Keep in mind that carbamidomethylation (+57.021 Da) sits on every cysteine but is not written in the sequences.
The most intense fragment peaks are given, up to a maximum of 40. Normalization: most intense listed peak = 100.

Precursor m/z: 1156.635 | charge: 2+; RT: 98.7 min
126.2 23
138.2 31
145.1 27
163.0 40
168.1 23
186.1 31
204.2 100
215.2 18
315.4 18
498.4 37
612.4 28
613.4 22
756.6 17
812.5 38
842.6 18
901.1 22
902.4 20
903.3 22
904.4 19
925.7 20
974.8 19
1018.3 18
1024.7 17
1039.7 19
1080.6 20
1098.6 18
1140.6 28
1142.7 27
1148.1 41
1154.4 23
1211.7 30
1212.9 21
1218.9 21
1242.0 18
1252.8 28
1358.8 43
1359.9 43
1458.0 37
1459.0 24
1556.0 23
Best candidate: EILSNAQVVFATNIGAADPLIR
Match confidence: confident
Chemical formula: C103H170N28O32 | Bonds covered: 10 of 21 | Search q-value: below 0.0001 | Precursor neutral mass: 2311.255 Da
Assigned peaks:
126.2 23 ?
138.2 31 ?
145.1 27 ?
163.0 40 ?
168.1 23 ?
186.1 31 ?
204.2 100 ?
215.2 18 a2
315.4 18 ?
498.4 37 y4
612.4 28 ?
613.4 22 y5
756.6 17 b7
812.5 38 y8
842.6 18 ?
901.1 22 ?
902.4 20 ?
903.3 22 ?
904.4 19 ?
925.7 20 y9
974.8 19 ?
1018.3 18 ?
1024.7 17 ?
1039.7 19 y10
1080.6 20 ?
1098.6 18 ?
1140.6 28 y11
1142.7 27 ?
1148.1 41 prec-H2O++
1154.4 23 ?
1211.7 30 y12
1212.9 21 y12 13C
1218.9 21 ?
1242.0 18 ?
1252.8 28 ?
1358.8 43 y13
1359.9 43 ?
1458.0 37 y14
1459.0 24 y14 13C
1556.0 23 ?

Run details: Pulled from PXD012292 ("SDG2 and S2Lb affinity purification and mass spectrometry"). The sample was sourced from Arabidopsis thaliana. Sample conditions: material: seedlings; time: 10 days old. Digestion of the proteins employed trypsin. Mass spectrometer used: Orbitrap Fusion. Low-resolution MS/MS; allow 0.5 m/z on fragment masses.